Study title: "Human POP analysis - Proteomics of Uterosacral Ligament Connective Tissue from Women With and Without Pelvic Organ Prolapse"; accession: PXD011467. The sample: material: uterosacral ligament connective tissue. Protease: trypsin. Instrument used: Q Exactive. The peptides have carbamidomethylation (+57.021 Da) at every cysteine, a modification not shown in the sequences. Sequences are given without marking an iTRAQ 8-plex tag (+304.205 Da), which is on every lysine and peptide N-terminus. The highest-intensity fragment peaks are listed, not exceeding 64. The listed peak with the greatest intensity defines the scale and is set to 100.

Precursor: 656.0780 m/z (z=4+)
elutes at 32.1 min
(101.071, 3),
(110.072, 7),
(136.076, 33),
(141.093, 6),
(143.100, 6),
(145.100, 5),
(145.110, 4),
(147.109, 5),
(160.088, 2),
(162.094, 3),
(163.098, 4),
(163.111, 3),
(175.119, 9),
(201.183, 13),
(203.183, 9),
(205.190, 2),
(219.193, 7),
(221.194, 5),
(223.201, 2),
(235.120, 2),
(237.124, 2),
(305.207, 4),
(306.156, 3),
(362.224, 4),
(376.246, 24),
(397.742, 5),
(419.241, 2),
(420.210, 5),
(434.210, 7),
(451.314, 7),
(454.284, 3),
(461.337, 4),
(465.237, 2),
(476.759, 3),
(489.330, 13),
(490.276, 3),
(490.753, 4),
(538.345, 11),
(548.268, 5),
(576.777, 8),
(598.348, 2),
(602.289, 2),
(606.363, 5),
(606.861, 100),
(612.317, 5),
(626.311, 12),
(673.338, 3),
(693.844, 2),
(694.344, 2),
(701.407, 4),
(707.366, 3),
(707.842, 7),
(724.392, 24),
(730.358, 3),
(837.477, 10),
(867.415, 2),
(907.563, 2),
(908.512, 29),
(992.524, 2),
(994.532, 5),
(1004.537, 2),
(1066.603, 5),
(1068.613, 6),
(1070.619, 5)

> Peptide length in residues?
18 residues in total.

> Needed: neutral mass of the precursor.
The expression (m/z − 1.00728) × 4 evaluates to 2620.283 Da.

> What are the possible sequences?
1. CHAGHLN(+0.98)GVYYQGGTYSK - very strong

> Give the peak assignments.
ion	m/z
Imm-Q	101.071
Imm-H	110.072
Imm-Y	136.076
b5++	434.210
y1	451.314
b1	465.237
b6++	490.753
y2	538.345
b7++	548.268
b8++	576.777
b9++	626.311
b3	673.338
y3	701.407
b10++	707.842
b4	730.358
b5	867.415

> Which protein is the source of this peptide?
Fibrinogen gamma chain (FGG, P02679), residues 365 to 382.